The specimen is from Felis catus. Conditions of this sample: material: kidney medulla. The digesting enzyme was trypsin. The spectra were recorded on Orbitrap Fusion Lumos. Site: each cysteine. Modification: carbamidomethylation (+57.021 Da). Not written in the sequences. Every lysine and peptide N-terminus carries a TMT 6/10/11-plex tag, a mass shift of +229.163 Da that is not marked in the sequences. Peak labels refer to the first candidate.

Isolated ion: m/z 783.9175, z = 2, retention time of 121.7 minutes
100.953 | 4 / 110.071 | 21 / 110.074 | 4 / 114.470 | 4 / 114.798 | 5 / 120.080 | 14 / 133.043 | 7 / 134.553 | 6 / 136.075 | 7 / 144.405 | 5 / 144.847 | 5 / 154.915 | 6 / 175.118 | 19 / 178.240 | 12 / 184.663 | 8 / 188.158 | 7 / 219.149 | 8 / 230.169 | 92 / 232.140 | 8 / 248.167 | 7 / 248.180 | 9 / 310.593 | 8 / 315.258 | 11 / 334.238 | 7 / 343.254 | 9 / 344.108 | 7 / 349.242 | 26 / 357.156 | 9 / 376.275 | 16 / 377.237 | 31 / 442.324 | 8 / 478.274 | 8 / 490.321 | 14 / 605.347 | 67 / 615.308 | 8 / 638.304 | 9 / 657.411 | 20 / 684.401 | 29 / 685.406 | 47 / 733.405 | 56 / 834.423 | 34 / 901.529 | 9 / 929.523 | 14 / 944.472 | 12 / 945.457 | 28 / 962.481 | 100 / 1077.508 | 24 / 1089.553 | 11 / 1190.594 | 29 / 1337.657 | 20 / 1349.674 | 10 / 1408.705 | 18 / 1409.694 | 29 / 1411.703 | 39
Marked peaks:
175.118: y1 +R
232.140: y2 +G
478.274: y4 +FV
638.304: y5 +C
834.423: y7 +PV
962.481: y8 +Q
1077.508: y9 +D
1190.594: y10 +I
377.237: b1 +F
490.321: b2 +I
605.347: b3 +D
733.405: b4 +Q
929.523: b6 +PV
1089.553: b7 +C
945.457: y8-NH3
349.242: a1
901.529: a6
357.156: int. PVC
120.080: imm. F
133.043: imm. C(cam)
230.169: intact tag
Top candidate: FIDQPVCFVGR
Confidence in the match: very strong
Competing matches: -
Precursor error: -1.5 ppm
Bonds covered: 8 of 10
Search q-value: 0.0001
Protein: Replication protein A3 (RPA3, A0ABI7WGD0)
Location: 20-30
Protein's organism: Felis catus
Precursor neutral mass: 1565.820 Da